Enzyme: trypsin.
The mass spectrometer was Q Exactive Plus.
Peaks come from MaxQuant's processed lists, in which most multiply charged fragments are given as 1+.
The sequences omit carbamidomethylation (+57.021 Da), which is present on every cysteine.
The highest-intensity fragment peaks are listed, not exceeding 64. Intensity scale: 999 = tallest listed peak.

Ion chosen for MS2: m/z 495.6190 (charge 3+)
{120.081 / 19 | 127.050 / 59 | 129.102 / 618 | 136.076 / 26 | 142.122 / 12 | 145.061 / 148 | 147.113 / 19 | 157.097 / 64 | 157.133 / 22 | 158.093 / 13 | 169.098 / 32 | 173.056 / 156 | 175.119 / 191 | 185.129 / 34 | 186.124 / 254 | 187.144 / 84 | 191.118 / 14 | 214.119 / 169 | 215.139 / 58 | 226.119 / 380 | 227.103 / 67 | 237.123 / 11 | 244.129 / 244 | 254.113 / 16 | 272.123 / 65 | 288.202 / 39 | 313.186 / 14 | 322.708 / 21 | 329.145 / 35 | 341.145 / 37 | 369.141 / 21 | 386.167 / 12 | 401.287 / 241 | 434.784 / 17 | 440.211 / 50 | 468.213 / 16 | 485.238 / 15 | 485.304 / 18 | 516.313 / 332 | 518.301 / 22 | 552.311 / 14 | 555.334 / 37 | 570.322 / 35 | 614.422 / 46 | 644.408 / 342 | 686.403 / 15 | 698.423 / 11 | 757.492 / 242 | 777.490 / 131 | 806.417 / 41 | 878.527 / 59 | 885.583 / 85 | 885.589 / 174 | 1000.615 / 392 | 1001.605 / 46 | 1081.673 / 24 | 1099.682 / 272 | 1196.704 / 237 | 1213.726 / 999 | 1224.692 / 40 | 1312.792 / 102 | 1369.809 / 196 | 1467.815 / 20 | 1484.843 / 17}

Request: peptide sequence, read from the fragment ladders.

Precursor neutral mass is 1483.835 Da (m/z 495.6190, charge state 3+).

y ions read from the C-terminal end; the starting point is water plus a proton (19.018):
y1 175.119: +156.101 = R
y2 288.202: +113.083 = L/I
y3 401.287: +113.085 = L/I
y4 516.313: +115.026 = D
y5 644.408: +128.095 = K
y6 757.492: +113.084 = L/I
y7 885.589: +128.097 = K
y8 1000.615: +115.026 = D
y9 1099.682: +99.067 = V
y10 1213.726: +114.044 = N
y11 1312.792: +99.066 = V
y12 1369.809: +57.017 = G
Delta mass, final y ion to intact peptide (MH+): 115.03 = a mass that would fit D

b ladder, starting at 1.007 for a proton, read from the N-terminus:
b2 173.056: +172.049 = a gap (could be D + G, in either order)
b3 272.123: +99.067 = V
b4 386.167: +114.044 = N
b5 485.238: +99.071 = V

So far the sequence reads <115.03>GVNVDKLKDLLR, with masses in place of the unread parts. Each L may be isoleucine.

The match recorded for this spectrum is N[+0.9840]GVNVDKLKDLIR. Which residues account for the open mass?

N[+0.9840] weighs 115.027, for the gap of 115.03.
Peptide mass: 1483.836 Da (calculated).

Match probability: 90%
Peaks accounted for:
129.102,int. GV-CO
145.061,a2
157.097,int. GV
158.093,y1-NH3
173.056,b2
175.119,y1
186.124,int. VN-CO
214.119,int. VN
244.129,a3
254.113,b3-H2O
272.123,b3
288.202,y2
313.186,int. VNV
322.708,y5^2
329.145,int. NVD
369.141,b4-NH3
386.167,b4
401.287,y3
434.784,y7-NH3^2
468.213,b5-NH3
485.238,b5
485.304,int. DKLK
516.313,y4
644.408,y5
757.492,y6
885.589,y7
1000.615,y8
1081.673,y9-H2O
1099.682,y9
1196.704,y10-NH3
1213.726,y10
1312.792,y11
1369.809,y12
1484.843,precursor